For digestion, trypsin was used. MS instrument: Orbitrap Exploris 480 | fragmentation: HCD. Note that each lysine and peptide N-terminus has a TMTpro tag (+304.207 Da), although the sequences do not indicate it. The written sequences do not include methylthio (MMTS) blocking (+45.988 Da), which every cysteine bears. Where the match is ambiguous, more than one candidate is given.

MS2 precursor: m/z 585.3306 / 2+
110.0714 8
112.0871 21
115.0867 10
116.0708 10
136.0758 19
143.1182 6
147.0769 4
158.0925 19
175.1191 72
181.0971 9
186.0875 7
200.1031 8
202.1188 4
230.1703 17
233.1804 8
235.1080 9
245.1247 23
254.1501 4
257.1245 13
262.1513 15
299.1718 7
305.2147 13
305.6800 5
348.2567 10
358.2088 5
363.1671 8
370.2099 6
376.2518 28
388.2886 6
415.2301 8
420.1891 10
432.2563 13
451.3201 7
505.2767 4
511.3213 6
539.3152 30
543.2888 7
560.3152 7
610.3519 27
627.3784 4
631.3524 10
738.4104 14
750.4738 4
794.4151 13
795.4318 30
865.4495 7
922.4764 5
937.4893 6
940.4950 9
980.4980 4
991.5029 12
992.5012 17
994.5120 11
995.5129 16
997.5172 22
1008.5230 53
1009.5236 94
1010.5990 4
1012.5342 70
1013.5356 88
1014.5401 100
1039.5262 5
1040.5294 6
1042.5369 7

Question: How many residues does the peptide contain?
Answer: It has 8 residues.

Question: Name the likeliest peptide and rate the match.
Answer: AYAQGISR (prob. 0.99)

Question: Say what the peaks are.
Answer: imm(R-NH3) = 112.0871, imm(Y) = 136.0758, y1-NH3 = 158.0925, y1 = 175.1191, y2-NH3 = 245.1247, int. AQG = 257.1245, y2 = 262.1513, int. QGI = 299.1718, cleaved tag = 305.2147, a1 = 348.2567, y3-NH3 = 358.2088, int. YAQ = 363.1671, int. AQGI = 370.2099, b1 = 376.2518, y4-NH3 = 415.2301, int. YAQG = 420.1891, y4 = 432.2563, a2 = 511.3213, b2 = 539.3152, y5-NH3 = 543.2888, y5 = 560.3152, b3 = 610.3519, y6 = 631.3524, b4 = 738.4104, y7 = 794.4151, b5 = 795.4318

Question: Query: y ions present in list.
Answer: y1, y2, y4, y5, y6 and y7.

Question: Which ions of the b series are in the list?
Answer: b1, b2, b3, b4 and b5.

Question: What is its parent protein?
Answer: Citrate synthase, mitochondrial (CS, O75390), residues 184 to 191.

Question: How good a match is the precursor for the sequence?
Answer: The mass error is -5.0 ppm, as the calculated m/z is 585.3335.